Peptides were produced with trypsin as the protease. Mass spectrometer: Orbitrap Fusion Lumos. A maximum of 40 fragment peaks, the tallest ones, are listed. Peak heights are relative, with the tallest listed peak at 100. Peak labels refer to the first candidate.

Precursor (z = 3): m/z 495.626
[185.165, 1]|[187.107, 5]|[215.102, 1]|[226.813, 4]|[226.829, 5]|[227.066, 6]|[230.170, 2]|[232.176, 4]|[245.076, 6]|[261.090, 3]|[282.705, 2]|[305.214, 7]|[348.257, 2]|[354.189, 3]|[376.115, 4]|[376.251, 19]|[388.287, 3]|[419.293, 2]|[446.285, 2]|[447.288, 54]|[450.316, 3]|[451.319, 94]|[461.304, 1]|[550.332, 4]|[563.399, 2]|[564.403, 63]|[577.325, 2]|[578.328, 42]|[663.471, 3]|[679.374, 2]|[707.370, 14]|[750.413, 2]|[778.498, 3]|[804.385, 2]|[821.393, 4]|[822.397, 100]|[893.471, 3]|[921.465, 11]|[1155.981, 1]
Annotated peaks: 451.319 y1 +K[+304.2071], 564.403 y2 +L, 282.705 y2 2+, 663.471 y3 +V, 778.498 y4 +D, 376.251 b1 +[+304.2071]-A, 447.288 b2 +A, 578.328 b3 +M, 707.370 b4 +E, 822.397 b5 +D, 921.465 b6 +V, 804.385 b5-H2O, 348.257 a1, 419.293 a2, 550.332 a3, 679.374 a4, 893.471 a6, 187.107 int. DV-CO, 215.102 int. DV, 227.066 int. ED-H2O, 245.076 int. ED, 261.090 int. ME, 376.115 int. MED, 305.214 tag ion
Peptide call: [+304.2071]-AAMEDVLK[+304.2071]
Probability: 99%
Alternative assignments: -
Mods: a TMTpro tag on the N-terminus and a TMTpro tag on K8; Chemical formula: C53[13C]14H115N11[15N]4O19S; Monoisotopic mass: 1483.8565 Da; Matched intensity: 92%; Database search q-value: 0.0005; Measured neutral mass: 1483.856 Da; Residues the ladder does not order: none